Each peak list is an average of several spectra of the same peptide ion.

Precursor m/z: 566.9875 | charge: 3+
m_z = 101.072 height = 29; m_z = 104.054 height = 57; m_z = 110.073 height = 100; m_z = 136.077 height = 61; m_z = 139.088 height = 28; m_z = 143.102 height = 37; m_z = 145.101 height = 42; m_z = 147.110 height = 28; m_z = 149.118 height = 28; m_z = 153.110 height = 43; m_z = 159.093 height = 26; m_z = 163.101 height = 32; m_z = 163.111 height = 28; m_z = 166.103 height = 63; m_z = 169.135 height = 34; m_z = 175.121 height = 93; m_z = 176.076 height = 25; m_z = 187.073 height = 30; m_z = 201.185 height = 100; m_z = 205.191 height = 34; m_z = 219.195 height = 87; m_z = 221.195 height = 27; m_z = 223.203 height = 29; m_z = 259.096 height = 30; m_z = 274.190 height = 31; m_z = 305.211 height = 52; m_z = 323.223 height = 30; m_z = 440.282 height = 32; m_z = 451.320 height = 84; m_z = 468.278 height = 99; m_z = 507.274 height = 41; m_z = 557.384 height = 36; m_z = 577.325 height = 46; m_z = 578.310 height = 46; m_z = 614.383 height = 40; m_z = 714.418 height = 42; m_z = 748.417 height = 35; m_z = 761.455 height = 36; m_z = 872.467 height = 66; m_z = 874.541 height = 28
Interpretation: (itraq8)-YVFLGGNQLEVR
Estimated confidence: fairly high
Modifications: an iTRAQ 8-plex tag on the N-terminus; Molecular formula: C71[13C]7H123N20[15N]O21; Calculated monoisotopic mass: 1697.9408 Da; Protein match: tRNA 5-methylaminomethyl-2-thiouridine biosynthesis bifunctional protein MnmC (mnmC, P77182); Order not shown by the fragments: V2-F3, G5-E10
Fragment matches: {"b1": 468.278, "y1": 175.121, "y8": 872.467, "imm. Y": 136.077, "intact tag": 305.211, "b3": 714.418, "a1": 440.282, "y2": 274.190, "imm. Q": 101.072}

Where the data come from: Species: Escherichia coli. Fragmented using HCD.